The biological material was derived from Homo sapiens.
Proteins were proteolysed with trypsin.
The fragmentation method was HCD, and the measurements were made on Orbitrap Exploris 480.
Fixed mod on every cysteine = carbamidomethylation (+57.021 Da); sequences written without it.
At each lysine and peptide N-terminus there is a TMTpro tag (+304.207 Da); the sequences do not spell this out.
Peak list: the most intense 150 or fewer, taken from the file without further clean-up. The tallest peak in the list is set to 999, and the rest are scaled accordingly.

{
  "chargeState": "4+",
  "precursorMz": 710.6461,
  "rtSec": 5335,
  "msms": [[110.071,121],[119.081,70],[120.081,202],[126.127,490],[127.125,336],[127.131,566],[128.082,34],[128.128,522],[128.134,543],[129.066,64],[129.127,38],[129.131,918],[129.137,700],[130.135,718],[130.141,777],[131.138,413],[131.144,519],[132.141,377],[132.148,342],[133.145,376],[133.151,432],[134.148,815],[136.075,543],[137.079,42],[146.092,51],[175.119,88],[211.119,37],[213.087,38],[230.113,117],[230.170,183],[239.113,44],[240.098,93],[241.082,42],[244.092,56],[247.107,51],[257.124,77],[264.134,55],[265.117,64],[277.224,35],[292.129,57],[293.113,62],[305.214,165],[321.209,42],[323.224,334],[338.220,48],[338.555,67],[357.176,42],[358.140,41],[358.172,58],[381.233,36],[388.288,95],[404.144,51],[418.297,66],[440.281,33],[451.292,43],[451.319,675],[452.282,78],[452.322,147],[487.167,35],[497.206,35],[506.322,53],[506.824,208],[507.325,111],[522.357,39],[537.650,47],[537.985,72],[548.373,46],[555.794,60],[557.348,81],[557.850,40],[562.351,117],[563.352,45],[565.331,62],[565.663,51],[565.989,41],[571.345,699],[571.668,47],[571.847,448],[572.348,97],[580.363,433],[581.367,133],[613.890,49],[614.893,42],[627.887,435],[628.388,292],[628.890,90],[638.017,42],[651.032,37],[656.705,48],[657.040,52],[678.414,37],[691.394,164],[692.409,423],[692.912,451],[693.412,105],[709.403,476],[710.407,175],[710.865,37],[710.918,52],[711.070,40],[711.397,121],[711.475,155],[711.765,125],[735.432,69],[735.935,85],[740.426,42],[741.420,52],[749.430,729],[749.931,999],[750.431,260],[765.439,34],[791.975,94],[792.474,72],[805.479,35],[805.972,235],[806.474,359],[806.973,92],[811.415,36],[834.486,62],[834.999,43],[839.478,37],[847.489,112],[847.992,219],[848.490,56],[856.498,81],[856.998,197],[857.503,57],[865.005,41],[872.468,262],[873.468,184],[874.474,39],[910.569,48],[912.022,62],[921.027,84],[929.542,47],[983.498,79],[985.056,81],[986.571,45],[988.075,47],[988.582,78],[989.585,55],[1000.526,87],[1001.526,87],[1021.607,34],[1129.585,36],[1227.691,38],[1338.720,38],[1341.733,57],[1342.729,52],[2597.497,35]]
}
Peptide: FQKEIENLTQQYEEK
Estimated confidence: 99%
Mods: only the fixed ones | Precursor mass error: -1.1 ppm | Share of listed intensity explained: 77% | Bond coverage: 12 of 14 | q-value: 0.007 | Precursor neutral mass: 2838.555 Da | Residues the ladder does not order: Q2-K3, Y12-E13
Matched peaks:
120.081 immonium F
126.127 tag reporter
127.125 tag reporter
127.131 tag reporter
128.128 tag reporter
128.134 tag reporter
129.127 tag reporter
129.131 tag reporter
129.137 tag reporter
130.135 tag reporter
130.141 tag reporter
131.138 tag reporter
131.144 tag reporter
132.141 tag reporter
132.148 tag reporter
133.145 tag reporter
133.151 tag reporter
134.148 tag reporter
136.075 immonium Y
137.079 immonium Y 13C
230.113 int TQ
244.092 int EN
257.124 int QQ
264.134 int QY-28
265.117 int YE-28
292.129 int QY
293.113 int YE
305.214 tag ion
357.176 int IEN
358.172 int TQQ
451.319 y1
452.282 b1
452.322 y1 13C
506.824 b3(2+)
507.325 b3(2+) 13C
555.794 y6-18(2+)
562.351 y2-18
563.352 y2-18 13C
571.345 b4(2+)
571.847 b4(2+) 13C
572.348 b4(2+) 13C2
580.363 y2
581.367 y2 13C
627.887 b5(2+)
628.388 b5(2+) 13C
628.890 b5(2+) 13C2
691.394 y3-18
692.409 b6(2+)
692.912 b6(2+) 13C
693.412 b6(2+) 13C2
740.426 b7-18(2+)
749.430 b7(2+)
749.931 b7(2+) 13C
750.431 b7(2+) 13C2
805.972 b8(2+)
806.474 b8(2+) 13C
806.973 b8(2+) 13C2
847.489 b9-18(2+)
847.992 b9-18(2+) 13C
848.490 b9-18(2+) 13C2
856.498 b9(2+)
872.468 y4
873.468 y4 13C
874.474 y4 13C2
983.498 y5-17
1000.526 y5
1001.526 y5 13C